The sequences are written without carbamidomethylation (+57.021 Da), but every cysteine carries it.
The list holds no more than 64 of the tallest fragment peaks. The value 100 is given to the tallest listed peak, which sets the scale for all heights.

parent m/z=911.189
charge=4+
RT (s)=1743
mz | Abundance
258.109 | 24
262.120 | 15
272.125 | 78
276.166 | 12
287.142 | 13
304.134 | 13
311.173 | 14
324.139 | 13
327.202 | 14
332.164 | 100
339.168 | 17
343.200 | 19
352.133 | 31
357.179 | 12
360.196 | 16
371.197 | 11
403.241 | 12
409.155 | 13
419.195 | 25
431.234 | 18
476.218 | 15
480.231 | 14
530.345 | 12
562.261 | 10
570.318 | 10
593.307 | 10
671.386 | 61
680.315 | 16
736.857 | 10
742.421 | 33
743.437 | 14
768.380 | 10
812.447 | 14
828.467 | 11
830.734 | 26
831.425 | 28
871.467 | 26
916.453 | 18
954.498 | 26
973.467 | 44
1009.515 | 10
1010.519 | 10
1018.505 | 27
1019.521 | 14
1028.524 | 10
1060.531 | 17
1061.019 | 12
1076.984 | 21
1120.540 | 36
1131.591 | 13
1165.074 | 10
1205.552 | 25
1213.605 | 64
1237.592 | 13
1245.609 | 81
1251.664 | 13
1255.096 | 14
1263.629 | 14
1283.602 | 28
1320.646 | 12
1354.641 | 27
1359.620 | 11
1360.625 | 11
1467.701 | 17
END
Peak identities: 262.12 internal GFG | 272.13 internal GVD | 304.13 internal VM[+15.9949]G | 332.16 b3 | 343.20 internal TQL | 352.13 internal M[+15.9949]GF | 360.20 internal LVM[+15.9949] | 371.20 internal GVDV | 403.24 a4 | 409.16 internal M[+15.9949]GFG | 419.20 internal FGVD | 431.23 b4 | 671.39 y6 | 742.42 y7 | 830.73 y23^3 | 871.47 y8 | 954.50 y9-64 | 1018.51 y9 | 1028.52 y19-64^2 | 1060.53 y19^2 | 1131.59 y10 | 1213.61 y23-64^2 | 1245.61 y23^2
First choice: SMLVM[+15.9949]GFGVDVPTGDTNERDSTGKIM[+15.9949]EAPTQLGR
Posterior probability: 90%
Molecular formula: C151H249N43O55S3
Calculated monoisotopic mass: 3640.7171 Da
Matched intensity: 53%
Backbone bonds with an ion: 9 of 33
Protein: Transporter (NITMOv2_1616, A0A0K2GAS0)
Residues: 163-196
Species: Nitrospira moscoviensis
Neutral mass: 3640.727 Da

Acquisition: Species of origin: Nitrospira moscoviensis. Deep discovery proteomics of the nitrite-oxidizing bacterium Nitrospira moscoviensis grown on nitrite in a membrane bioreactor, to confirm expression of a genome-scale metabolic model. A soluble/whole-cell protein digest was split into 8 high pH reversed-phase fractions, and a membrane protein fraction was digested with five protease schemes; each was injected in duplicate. The sample: strain: M-1; genome: NZ_CP011801.1; material: cells; medium: NOB mineral salts medium with nitrite; setting: membrane bioreactor, steady state; extract: membrane protein fraction (DDM solubilised). The protease used was trypsin. The instrument was Q Exactive.